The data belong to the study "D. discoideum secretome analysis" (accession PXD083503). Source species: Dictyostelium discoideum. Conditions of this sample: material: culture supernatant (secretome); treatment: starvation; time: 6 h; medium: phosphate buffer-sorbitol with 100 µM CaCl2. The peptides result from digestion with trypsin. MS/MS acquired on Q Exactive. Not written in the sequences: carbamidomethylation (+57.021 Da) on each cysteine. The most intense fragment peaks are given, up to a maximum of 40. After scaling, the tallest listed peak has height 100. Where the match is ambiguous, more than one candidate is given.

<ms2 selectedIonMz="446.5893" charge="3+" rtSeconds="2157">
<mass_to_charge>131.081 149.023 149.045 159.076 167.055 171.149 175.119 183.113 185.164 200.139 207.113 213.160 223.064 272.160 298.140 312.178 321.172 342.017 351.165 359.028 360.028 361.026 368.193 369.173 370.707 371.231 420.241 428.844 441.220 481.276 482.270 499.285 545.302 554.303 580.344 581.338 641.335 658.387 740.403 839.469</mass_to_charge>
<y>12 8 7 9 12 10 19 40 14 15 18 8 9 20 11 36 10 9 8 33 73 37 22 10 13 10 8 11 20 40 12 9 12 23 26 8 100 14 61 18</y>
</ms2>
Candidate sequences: {"QVSALVVSLEHR": "near certain"}
Modified residues: none
Molecular formula: C58H100N18O18
Theoretical neutral mass: 1336.7463 Da
Share of listed intensity explained: 62%
Cleavages seen: 7 of 11
Taxon: Dictyostelium discoideum
Measured neutral mass: 1336.746 Da
Residues the ladder does not order: Q1-L5
Peak identities:
* 131.081 = internal SA-CO
* 159.076 = internal SA
* 175.119 = y1
* 185.164 = internal LV-CO
* 200.139 = a2
* 213.160 = internal LV
* 272.160 = internal SAL
* 298.140 = b3-NH3
* 312.178 = y2
* 321.172 = y5 2+
* 368.193 = b4-H2O
* 369.173 = b4-NH3
* 370.707 = y6 2+
* 371.231 = internal VSAL
* 420.241 = y7 2+
* 441.220 = y3
* 481.276 = b5-H2O
* 499.285 = b5
* 554.303 = y4
* 580.344 = b6-H2O
* 641.335 = y5
* 740.403 = y6
* 839.469 = y7